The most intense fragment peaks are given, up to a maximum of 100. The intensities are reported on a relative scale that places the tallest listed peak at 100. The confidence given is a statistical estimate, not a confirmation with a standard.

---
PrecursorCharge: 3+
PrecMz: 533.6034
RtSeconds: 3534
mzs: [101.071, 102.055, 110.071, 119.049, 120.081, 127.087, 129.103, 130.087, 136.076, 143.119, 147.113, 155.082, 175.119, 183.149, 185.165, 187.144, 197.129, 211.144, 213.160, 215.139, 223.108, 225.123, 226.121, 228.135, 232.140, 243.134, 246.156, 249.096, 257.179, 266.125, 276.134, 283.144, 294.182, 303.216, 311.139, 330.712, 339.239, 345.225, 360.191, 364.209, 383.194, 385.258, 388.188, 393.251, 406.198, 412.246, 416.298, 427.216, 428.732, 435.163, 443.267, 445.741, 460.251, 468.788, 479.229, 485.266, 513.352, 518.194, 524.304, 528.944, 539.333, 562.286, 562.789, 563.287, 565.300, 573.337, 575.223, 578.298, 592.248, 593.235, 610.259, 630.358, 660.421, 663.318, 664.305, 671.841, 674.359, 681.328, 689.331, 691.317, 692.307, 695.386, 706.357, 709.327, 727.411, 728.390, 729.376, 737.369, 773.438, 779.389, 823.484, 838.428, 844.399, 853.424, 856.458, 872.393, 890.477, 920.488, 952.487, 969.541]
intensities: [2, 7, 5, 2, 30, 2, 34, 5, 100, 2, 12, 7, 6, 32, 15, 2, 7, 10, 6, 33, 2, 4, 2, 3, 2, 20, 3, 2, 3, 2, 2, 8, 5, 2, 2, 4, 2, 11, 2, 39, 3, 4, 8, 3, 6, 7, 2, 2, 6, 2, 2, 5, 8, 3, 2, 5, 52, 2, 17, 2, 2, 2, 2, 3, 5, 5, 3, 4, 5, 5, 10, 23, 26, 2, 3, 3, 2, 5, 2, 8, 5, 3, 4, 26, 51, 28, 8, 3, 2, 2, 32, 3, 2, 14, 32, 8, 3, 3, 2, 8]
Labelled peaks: a1 (101.071); Imm-H (110.071); Imm-Y (136.076); y1 (175.119); y2 (232.140); b2-NH3 (249.096); b2 (266.125); y3 (345.225); VYP internal (360.191); y7(2+) (364.209); PGID internal (383.194); b4-NH3 (435.163); y8(2+) (445.741); y4 (460.251); y11-H2O(2+) (565.300); y5 (573.337); b6-H2O (592.248); b6-NH3 (593.235); b6 (610.259); y6 (630.358); a7 (681.328); b7-H2O (691.317); b7-NH3 (692.307); b7 (709.327); y7 (727.411); a8 (844.399); b8 (872.393); y8 (890.477)
Suggested sequence: QHDATGVYPGIDIGR - confident, 99%
PTMs: none
Intensity explained: 37%
Bonds covered: 10 of 14
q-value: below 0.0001
Residues whose order the peaks leave open: Q1-H2, D3-G6
Probable second peptide in the scan: ELYFPLRK [z=2] - y1 (147.113); b2 (243.134); y2 (303.216); b3 (406.198); y3 (416.298); y4 (513.352); y5 (660.421); y6 (823.484)

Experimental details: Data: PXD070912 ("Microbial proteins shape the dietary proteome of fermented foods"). Sample details: material: tempeh; extract: SDS lysate, S-Trap tryptic peptides. Digested with trypsin. The instrument was Orbitrap Exploris 480, and the fragmentation method was HCD.